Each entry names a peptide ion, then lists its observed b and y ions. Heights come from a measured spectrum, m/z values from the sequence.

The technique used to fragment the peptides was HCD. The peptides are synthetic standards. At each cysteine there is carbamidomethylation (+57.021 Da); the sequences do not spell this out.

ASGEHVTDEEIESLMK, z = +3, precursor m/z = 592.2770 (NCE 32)
    147.1128/22% y1+
    159.0764/19% b2+
    278.1533/44% y2+
    360.7017/9% y6++
    391.2374/12% y3+
    399.1748/5% b8++
    463.6961/6% b9++
    478.2694/51% y4+
    482.1994/16% b5+
    528.2175/4% b10++
    581.2678/33% b6+
    607.3120/100% y5+
    682.3155/11% b7+
    715.8452/14% y12++
    720.3961/66% y6+
    797.3424/30% b8+
    808.8773/14% y14++
    849.4387/22% y7+
    852.3932/22% y15++
    926.3850/42% b9+
    978.4812/8% y8+
    1055.4276/61% b10+
    1093.5082/8% y9+
    1168.5117/4% b11+
    1194.5558/20% y10+
    1293.6243/9% y11+

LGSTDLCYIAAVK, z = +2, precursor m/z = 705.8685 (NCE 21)
    147.1128/44% y1+
    171.1128/24% b2+
    246.1812/24% y2+
    258.1448/24% b3+
    317.2183/31% y3+
    359.1925/11% b4+
    388.2554/48% y4+
    469.2624/1% y8++
    474.2195/43% b5+
    501.3395/17% y5+
    526.7759/3% y9++
    577.2997/13% y10++
    587.3035/25% b6+
    620.8157/48% y11++
    649.3265/21% y12++
    664.4028/38% y6+
    747.3342/8% b7+
    824.4335/100% y7+
    910.3975/9% b8+
    937.5176/54% y8+
    1023.4816/12% b9+
    1052.5444/52% y9+
    1094.5187/11% b10+
    1153.5922/26% y10+
    1165.5558/11% b11+
    1240.6241/15% y11+
    1264.6241/13% b12+
    1297.6456/18% y12+

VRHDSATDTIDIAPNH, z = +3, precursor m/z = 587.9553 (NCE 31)
    156.0768/28% y1+
    254.6350/3% b4++
    256.1768/3% b2+
    270.1197/10% y2+
    298.1510/11% b5++
    333.6695/10% b6++
    367.1725/100% y3+
    384.1934/11% b7++
    390.2060/1% y7++
    393.2357/3% b3+
    438.2096/54% y4+
    441.7068/69% b8++
    492.2307/51% b9++
    508.2627/10% b4+
    548.7727/5% b10++
    551.2936/22% y5+
    595.2947/6% b5+
    606.2862/44% b11++
    662.8282/3% b12++
    666.3206/89% y6+
    698.3468/1% b13++
    767.3795/9% b7+
    779.4046/12% y7+
    880.4523/5% y8+
    882.4064/23% b8+
    983.4541/21% b9+
    995.4792/3% y9+
    1096.5270/3% y10+
    1211.5651/9% b11+

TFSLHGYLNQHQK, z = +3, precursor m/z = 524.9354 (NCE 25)
    147.1128/1% y1+
    249.1234/12% b2+
    275.1714/2% y2+
    336.1554/2% b3+
    384.2116/1% y6++
    412.2303/2% y3+
    494.2540/5% y8++
    540.2889/2% y4+
    562.7834/21% y9++
    619.3254/6% y10++
    649.8174/2% b11++
    654.3318/14% y5+
    662.8415/100% y11++
    713.8467/2% b12++
    736.3757/17% y12++
    767.4158/2% y6+
    806.3832/1% b7+
    930.4792/1% y7+
    987.5007/5% y8+